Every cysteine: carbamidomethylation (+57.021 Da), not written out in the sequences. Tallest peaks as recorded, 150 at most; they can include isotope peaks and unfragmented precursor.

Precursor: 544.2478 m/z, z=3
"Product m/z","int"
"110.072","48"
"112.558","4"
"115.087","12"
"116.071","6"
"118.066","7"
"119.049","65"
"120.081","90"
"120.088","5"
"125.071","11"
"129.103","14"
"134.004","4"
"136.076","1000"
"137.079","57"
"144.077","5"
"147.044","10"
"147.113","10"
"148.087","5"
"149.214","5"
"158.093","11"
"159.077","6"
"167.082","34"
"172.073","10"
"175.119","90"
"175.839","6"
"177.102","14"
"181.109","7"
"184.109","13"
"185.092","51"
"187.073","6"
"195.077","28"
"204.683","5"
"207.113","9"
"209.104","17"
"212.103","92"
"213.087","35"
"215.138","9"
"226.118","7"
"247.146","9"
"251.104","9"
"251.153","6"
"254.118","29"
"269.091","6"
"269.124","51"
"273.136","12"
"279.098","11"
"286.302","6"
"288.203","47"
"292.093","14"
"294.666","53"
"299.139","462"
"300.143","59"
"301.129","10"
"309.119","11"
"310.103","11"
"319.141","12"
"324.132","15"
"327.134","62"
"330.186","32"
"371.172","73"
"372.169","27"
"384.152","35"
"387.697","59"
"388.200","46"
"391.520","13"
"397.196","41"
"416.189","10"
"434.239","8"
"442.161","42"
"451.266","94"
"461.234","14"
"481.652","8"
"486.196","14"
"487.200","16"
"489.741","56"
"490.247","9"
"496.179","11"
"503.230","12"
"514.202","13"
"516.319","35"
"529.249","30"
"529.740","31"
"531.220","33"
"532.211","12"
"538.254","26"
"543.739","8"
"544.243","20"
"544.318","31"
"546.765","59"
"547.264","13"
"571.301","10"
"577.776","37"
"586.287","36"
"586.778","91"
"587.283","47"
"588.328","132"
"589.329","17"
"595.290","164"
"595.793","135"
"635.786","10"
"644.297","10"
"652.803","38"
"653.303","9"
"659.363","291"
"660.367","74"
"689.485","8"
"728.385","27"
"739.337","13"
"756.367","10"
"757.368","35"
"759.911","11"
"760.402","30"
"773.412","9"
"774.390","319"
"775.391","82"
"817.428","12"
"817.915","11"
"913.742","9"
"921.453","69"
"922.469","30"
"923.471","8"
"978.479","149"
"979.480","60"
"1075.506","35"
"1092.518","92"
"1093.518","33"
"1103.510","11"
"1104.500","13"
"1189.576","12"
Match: YYDPNGFN[Deamidated]AHYLR
Confidence in the match: 99%
Modified residues: deamidation on N8
Mass error: +0.2 ppm
Share of listed intensity explained: 82%
From protein: Galactosylceramide sulfotransferase (GAL3ST1, Q99999)
Stretches of unproven order: none
Assignments: 110.07 [imm(H)] | 120.08 [imm(F)] | 136.08 [imm(Y)] | 137.08 [imm(Y)+i] | 144.08 [internal NG-CO] | 158.09 [y1-NH3] | 159.08 [internal N[Deamidated]A-CO] | 172.07 [internal NG] | 175.12 [y1] | 181.11 [internal AH-CO] | 184.11 [internal PN-CO] | 185.09 [internal DP-CO] | 187.07 [internal N[Deamidated]A] | 209.10 [internal AH] | 212.10 [internal PN] | 213.09 [internal DP] | 251.10 [internal YD-CO] | 269.12 [internal PNG] | 273.14 [internal HY-CO] | 279.10 [internal YD] | 288.20 [y2] | 294.67 [y4(2+)] | 299.14 [a2] | 300.14 [a2+i] | 301.13 [internal HY] | 319.14 [internal NGF] | 324.13 [internal N[Deamidated]AH] | 327.13 [b2] | 330.19 [y5(2+)] | 372.17 [internal AHY] | 384.15 [internal DPNG] | 387.70 [y6(2+)] | 388.20 [y6(2+)+i] | 397.20 [y10(3+)] | 416.19 [internal PNGF] | 434.24 [y3-NH3] | 442.16 [b3] | 451.27 [y3] | 461.23 [y7(2+)] | 489.74 [y8(2+)] | 531.22 [internal PNGFN[Deamidated]] | 546.77 [y9(2+)] | 547.26 [y9(2+)+i] | 571.30 [y4-NH3] | 586.78 [y10-NH3(2+)] | 587.28 [y10-NH3(2+)+i] | 588.33 [y4] | 589.33 [y4+i] | 595.29 [y10(2+)] | 595.79 [y10(2+)+i] | 644.30 [y11-NH3(2+)] | 652.80 [y11(2+)] | 653.30 [y11(2+)+i] | 659.36 [y5] | 660.37 [y5+i] | 757.37 [y6-NH3] | 774.39 [y6] | 775.39 [y6+i] | 921.45 [y7] | 978.48 [y8] | 979.48 [y8+i] | 1092.52 [y9] | 1093.52 [y9+i] | 1189.58 [y10]

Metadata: Derived from Homo sapiens. The proteins had been digested by trypsin. These are HCD spectra.